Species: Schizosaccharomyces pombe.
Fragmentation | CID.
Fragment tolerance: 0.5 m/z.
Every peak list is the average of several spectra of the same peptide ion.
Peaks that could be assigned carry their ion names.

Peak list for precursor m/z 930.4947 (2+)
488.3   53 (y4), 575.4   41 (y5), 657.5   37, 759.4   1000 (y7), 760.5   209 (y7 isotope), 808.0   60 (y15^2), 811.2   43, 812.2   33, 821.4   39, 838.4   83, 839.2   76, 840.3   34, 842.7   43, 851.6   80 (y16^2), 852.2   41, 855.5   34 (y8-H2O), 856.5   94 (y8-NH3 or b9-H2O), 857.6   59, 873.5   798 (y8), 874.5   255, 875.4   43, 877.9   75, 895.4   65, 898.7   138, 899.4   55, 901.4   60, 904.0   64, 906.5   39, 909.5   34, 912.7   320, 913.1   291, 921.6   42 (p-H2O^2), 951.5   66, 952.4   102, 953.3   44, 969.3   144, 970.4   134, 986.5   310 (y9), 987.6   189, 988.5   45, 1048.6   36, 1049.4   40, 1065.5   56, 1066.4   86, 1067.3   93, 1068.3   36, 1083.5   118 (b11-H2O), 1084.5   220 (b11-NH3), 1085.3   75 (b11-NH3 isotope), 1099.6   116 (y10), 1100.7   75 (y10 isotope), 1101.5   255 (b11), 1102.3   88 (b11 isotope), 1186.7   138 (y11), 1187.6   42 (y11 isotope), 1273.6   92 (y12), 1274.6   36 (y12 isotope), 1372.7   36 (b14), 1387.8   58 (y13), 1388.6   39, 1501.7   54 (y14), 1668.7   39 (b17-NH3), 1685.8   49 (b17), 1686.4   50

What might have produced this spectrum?
1) SASLNNSSLLNPSSSLLR | 99%

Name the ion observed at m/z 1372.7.
The peak at m/z 1372.7 belongs to b14, i.e. the first 14 residues (SASLNNSSLLNPSS), charge 1+.